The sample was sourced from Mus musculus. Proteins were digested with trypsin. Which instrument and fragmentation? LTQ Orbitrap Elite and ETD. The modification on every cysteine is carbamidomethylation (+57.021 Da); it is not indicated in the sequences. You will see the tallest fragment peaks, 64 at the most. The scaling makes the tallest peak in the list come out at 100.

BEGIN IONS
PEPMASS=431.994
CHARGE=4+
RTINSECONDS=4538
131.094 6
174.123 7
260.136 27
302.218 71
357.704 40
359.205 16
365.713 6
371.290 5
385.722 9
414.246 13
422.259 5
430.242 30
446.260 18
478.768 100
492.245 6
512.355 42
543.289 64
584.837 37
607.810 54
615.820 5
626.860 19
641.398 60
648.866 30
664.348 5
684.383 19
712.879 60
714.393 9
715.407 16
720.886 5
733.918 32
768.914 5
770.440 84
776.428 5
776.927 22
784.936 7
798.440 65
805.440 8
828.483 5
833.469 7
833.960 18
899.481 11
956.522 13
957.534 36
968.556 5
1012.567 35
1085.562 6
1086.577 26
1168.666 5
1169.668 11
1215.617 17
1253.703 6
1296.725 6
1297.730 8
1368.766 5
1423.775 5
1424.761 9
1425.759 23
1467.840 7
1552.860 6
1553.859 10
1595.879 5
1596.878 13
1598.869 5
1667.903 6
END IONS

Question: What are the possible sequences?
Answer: VGKIPEEEIRQAVEK
Assignment confidence: 99%

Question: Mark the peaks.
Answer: 446.260 = y4, 131.094 = z1, 260.136 = z2, 359.205 = z3, 430.242 = z4, 357.704 = z6^2, 414.246 = z7^2, 956.522 = z8, 478.768 = z8^2, 1085.562 = z9, 543.289 = z9^2, 607.810 = z10^2, 1424.761 = z12, 712.879 = z12^2, 776.927 = z13^2, 805.440 = z14^2, 174.123 = c2, 302.218 = c3, 512.355 = c5, 641.398 = c6, 770.440 = c7, 385.722 = c7^2, 899.481 = c8, 1012.567 = c9, 1168.666 = c10, 584.837 = c10^2, 1296.725 = c11, 648.866 = c11^2, 684.383 = c12^2, 733.918 = c13^2, 1595.879 = c14, 798.440 = c14^2, 715.407 = z6+H, 957.534 = z8+H, 1086.577 = z9+H, 1215.617 = z10+H, 1425.759 = z12+H, 1553.859 = z13+H, 1297.730 = c11 M+1

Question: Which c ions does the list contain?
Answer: c2, c3, c5, c6, c7, c8, c9, c10, c11, c12, c13 and c14.

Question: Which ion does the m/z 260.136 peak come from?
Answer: The peak at m/z 260.136 belongs to z2, i.e. the last 2 residues (EK), charge 1+.